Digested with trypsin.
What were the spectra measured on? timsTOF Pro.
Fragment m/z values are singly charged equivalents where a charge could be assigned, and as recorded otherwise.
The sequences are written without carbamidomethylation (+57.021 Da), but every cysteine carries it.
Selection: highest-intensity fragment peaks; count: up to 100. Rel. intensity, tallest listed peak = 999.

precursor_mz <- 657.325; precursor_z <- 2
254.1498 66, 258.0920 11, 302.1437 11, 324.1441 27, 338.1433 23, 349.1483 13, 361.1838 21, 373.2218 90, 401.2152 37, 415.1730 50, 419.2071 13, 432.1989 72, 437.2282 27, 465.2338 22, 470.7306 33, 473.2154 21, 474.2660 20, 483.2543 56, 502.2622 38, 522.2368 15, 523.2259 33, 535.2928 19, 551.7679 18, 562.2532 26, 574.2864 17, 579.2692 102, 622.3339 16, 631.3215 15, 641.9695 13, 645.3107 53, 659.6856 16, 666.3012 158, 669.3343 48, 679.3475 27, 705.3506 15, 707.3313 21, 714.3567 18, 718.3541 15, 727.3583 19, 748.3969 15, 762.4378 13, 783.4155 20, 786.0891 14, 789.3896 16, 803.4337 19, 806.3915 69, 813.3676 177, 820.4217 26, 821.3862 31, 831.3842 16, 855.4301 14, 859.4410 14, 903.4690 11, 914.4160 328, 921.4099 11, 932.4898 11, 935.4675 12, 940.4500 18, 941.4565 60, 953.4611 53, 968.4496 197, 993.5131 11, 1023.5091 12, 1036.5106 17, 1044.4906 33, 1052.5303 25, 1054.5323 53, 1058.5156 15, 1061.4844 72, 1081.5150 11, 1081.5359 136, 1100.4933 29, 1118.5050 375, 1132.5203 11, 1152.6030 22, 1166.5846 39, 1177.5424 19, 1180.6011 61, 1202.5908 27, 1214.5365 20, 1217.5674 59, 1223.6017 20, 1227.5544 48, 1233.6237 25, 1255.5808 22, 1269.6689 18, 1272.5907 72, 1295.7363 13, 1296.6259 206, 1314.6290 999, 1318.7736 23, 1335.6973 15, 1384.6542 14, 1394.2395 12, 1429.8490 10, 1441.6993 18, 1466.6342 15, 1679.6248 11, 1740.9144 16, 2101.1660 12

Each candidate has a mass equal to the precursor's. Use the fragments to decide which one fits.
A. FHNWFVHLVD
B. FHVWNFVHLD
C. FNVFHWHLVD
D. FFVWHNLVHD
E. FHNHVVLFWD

Answer: C, FNVFHWHLVD.

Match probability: 99%
Matched peaks:
- 968.4496: b7
- 1081.5359: b8
- 806.3915: y6
- 1180.6011: b9
- 483.2543: y4
- 645.3107: b5
- 953.4611: y7
- 669.3343: y5
- 1166.5846: y9
- 1052.5303: y8
- 1152.6030: a9
- 361.1838: b3
- 940.4500: a7
- 831.3842: b6